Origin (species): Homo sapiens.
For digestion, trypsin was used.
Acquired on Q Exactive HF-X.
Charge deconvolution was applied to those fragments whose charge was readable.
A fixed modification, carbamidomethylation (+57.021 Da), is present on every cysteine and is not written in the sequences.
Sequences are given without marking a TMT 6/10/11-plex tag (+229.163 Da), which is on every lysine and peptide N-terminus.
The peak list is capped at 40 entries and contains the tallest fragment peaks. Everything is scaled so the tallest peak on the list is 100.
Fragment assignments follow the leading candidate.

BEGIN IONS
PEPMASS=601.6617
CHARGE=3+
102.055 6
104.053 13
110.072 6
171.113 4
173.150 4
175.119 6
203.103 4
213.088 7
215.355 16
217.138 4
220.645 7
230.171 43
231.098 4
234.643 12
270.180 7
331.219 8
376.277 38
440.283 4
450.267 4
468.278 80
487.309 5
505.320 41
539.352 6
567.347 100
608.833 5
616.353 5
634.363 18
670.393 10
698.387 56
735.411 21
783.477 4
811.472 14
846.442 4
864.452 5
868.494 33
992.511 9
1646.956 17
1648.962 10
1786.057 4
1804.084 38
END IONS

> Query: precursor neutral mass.
The expression (m/z − 1.00728) × 3 evaluates to 1801.963 Da.

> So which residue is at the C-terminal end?
Lysine, i.e. K.

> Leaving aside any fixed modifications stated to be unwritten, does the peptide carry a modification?
No modifications to list.

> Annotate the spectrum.
m/z 376.277: y1 +K
m/z 505.320: y2 +E
m/z 634.363: y3 +E
m/z 735.411: y4 +T
m/z 864.452: y5 +E
m/z 992.511: y7 +GA
m/z 331.219: b1 +T
m/z 468.278: b2 +H
m/z 234.643: b2²⁺
m/z 567.347: b3 +V
m/z 698.387: b4 +M
m/z 811.472: b5 +L
m/z 868.494: b6 +G
m/z 487.309: y2-H2O
m/z 616.353: y3-H2O
m/z 846.442: y5-H2O
m/z 450.267: b2-H2O
m/z 440.283: a2
m/z 539.352: a3
m/z 670.393: a4
m/z 783.477: a5
m/z 171.113: internal LG
m/z 203.103: internal ET-CO
m/z 213.088: internal ET-H2O
m/z 231.098: internal ET
m/z 102.055: Imm-E
m/z 104.053: Imm-M
m/z 110.072: Imm-H
m/z 230.171: intact tag

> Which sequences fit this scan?
THVMLGAETEEK [0.99]